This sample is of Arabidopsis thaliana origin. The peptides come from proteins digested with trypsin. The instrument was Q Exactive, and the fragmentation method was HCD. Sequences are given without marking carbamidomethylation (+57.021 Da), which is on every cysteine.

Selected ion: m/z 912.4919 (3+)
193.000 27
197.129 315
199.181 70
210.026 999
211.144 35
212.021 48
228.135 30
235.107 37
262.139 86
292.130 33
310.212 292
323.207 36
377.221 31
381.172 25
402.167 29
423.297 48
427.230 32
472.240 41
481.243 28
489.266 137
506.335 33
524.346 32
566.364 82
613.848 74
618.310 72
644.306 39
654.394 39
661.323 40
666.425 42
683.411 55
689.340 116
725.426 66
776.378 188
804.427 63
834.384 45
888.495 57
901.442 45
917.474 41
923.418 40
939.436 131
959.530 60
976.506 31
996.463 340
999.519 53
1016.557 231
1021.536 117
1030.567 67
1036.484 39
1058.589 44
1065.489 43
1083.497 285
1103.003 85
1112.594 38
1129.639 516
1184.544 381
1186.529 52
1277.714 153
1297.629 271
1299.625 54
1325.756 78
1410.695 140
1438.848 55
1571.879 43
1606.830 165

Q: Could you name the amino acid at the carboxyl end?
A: Lysine, K.

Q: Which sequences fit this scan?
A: VKAAVNAAYAGIPVIITSGYSAENIDK
ID confidence: 99%
Alternatives: none found

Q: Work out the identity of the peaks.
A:
197.129 → int(PV)
211.144 → b2-NH3
228.135 → int(NI)
235.107 → int(AY)
262.139 → y2
292.130 → int(YAG)
310.212 → int(IPV)
423.297 → int(IPVI)
472.240 → y4-NH3
489.266 → y4
524.346 → int(PVIIT)
613.848 → b13²⁺
618.310 → y5
654.394 → b7
689.340 → y6
725.426 → b8
776.378 → y7
888.495 → b9
939.436 → y8
959.530 → b10
996.463 → y9
999.519 → b11-NH3
1016.557 → b11
1065.489 → y10-H2O
1083.497 → y10
1112.594 → b12-NH3
1129.639 → b12
1184.544 → y11
1297.629 → y12
1325.756 → b14
1410.695 → y13
1438.848 → b15
1606.830 → y15